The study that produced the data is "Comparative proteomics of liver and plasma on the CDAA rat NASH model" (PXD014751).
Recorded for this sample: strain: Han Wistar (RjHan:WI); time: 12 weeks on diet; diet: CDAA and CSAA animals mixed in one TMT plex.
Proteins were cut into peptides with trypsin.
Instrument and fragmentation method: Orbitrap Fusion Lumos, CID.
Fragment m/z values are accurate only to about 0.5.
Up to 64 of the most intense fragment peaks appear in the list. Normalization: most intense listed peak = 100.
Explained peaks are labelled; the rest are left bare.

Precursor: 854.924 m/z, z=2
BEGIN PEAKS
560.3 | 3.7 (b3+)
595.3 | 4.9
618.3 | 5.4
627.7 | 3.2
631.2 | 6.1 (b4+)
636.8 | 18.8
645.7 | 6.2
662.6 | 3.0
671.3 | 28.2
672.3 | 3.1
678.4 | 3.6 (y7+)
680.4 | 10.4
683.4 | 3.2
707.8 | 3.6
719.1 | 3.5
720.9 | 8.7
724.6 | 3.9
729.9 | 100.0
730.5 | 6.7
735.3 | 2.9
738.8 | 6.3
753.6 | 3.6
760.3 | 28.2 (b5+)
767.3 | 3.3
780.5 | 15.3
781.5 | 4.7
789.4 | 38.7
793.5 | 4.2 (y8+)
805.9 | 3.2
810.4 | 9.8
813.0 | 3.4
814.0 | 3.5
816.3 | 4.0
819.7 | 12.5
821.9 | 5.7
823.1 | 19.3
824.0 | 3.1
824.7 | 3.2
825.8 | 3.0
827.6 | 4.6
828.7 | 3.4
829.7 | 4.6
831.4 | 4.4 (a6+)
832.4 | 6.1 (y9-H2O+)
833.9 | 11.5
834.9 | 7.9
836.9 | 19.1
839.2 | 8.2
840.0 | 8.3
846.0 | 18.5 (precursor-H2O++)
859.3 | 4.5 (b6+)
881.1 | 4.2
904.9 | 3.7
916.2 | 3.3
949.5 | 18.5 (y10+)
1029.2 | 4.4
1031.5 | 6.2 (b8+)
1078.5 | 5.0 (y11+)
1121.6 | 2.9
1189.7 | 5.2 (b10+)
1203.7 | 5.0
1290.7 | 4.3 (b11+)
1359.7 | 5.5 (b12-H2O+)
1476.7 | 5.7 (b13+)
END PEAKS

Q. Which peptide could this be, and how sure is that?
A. (+229.16)-SQDAEVGDGTTSVTL
P(correct): 99%

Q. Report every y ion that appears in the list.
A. y7, y8, y10 and y11.

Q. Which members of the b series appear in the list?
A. b3, b4, b5, b6, b8, b10, b11 and b13.

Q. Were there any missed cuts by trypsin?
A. There are none.